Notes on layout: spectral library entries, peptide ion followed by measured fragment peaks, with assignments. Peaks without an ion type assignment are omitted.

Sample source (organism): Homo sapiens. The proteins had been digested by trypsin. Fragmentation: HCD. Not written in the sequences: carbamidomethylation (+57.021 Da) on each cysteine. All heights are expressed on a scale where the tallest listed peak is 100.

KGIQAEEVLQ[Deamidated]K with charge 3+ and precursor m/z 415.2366
[
129.103:100 "y1-H2O"
389.242:53 "y3"
147.114:52 "y1"
258.147:50 "y2-H2O"
481.281:41 "b5-NH3"
130.087:39 "y1-NH3"
410.243:35 "b4-NH3"
488.312:34 "y4"
617.355:32 "y5"
276.157:30 "y2"
498.307:24 "b5"
299.212:24 "b3"
599.345:19 "y5-H2O"
427.270:14 "b4"
281.199:14 "b3-H2O"
756.392:12 "b7"
627.354:11 "b6"
728.390:11 "y6-H2O"
480.296:9 "b5-H2O"
746.401:8 "y6"
340.153:8 "int EEV-H2O"
358.163:7 "int EEV"
739.370:7 "b7-NH3"
]
Assignment confidence: secure, 99%

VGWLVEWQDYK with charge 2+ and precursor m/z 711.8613
[
159.093:100 "W immonium"
343.179:39 "b3"
967.458:37 "y7"
244.111:30 "int GW"
868.388:28 "y6"
310.178:26 "y2"
739.345:24 "y5"
1080.542:16 "y8"
456.263:16 "b4"
357.194:15 "int GWL"
129.103:13 "a2"
272.177:13 "int WL-CO"
425.206:12 "y3"
428.268:9 "a4"
216.115:8 "int GW-CO"
430.175:8 "int WQD"
553.266:7 "y4"
147.114:7 "y1"
136.077:7 "Y immonium"
850.377:6 "y6-H2O"
300.172:6 "int WL"
536.241:6 "y4-NH3"
315.147:6 "int WQ"
535.253:5 "y4-H2O"
130.087:5 "y1-NH3"
185.166:5 "int LV-CO"
213.161:4 "int LV"
292.166:4 "y2-H2O"
1323.650:3 "y10"
559.222:3 "int EWQD"
157.098:3 "b2"
342.204:2 "int LVE"
]
Assignment confidence: secure, 99%

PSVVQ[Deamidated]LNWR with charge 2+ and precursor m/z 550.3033
[
816.442:100 "y6"
1002.543:85 "y8"
717.372:69 "y5"
915.509:60 "y7"
185.093:51 "b2"
588.329:38 "y4"
284.163:36 "b3"
167.082:34 "b2-H2O"
157.098:30 "a2"
266.152:30 "b3-H2O"
475.245:13 "y3"
355.236:10 "a4"
175.121:10 "y1"
383.232:7 "b4"
361.200:6 "y2"
159.114:4 "int SV-CO"
984.533:3 "y8-H2O"
187.109:3 "int SV"
171.150:3 "int VV-CO"
458.216:3 "y3-NH3"
199.146:2 "int VV"
256.166:2 "a3"
273.135:2 "int NW-CO"
229.120:2 "int VQ[Deamidated]"
301.130:2 "int NW"
286.176:2 "int SVV"
201.126:2 "int VQ[Deamidated]-CO"
159.093:2 "W immonium"
]
Assignment confidence: secure, 99%